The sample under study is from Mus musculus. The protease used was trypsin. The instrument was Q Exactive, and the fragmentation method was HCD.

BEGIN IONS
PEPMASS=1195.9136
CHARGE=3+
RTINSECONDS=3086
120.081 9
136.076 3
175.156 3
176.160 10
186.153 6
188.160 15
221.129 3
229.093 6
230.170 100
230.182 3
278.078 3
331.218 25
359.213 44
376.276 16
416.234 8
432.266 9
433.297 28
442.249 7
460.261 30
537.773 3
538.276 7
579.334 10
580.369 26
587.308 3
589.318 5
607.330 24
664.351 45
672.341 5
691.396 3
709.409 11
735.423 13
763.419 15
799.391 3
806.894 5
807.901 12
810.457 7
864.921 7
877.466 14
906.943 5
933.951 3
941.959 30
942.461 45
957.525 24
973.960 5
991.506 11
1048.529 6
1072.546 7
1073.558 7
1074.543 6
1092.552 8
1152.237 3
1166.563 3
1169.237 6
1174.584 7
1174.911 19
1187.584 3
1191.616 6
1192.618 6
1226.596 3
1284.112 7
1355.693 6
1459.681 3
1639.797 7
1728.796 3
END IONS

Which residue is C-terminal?
It is lysine (K).

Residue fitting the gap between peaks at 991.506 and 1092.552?
A difference of 101.046 is observed; it matches threonine (T), residue mass 101.048.

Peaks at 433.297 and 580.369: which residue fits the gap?
The residue matching the gap of 147.072 is phenylalanine (F), residue mass 147.068.

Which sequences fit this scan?
#1 (tmt)-ETFGVNNTVYGIDAM(ox)NPSSRDDFTEFGK(tmt) (0.99)

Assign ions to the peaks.
230.170 tag ion; 942.461 y15-CH4SO^2+ 13C; 664.351 b4; 359.213 b1; 941.959 y15-CH4SO^2+; 460.261 b2; 433.297 y2; 580.369 y3; 331.218 a1; 607.330 b3; 957.525 y6; 376.276 y1; 763.419 b5; 877.466 b6; 735.423 a5; 807.901 y12^2+; 709.409 y4; 991.506 b7; 579.334 a3; 120.081 F immonium; 432.266 a2; 1092.552 b8; 1073.558 y7 13C; 864.921 y13^2+; 1072.546 y7; 810.457 y5; 1174.584 b9-NH3; 442.249 b2-H2O; 1074.543 b8-H2O; 1192.618 b9 13C; 1191.616 b9; 229.093 int NN; 672.341 y9^2+; 589.318 b3-H2O; 973.960 y15^2+; 691.396 y4-H2O; 136.076 Y immonium; 799.391 y12-NH3^2+; 1187.584 y8

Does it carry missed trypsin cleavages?
missed=1; after R20.

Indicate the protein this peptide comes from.
Eukaryotic translation initiation factor 3 subunit J-A (Eif3j1, Q3UGC7), residues 137 to 164; it is shared, with other genes numbering 2.

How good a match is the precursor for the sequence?
The expected m/z is 1195.9118, making the error +1.5 ppm.

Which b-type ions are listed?
b1, b2, b3, b4, b5, b6, b7, b8 and b9.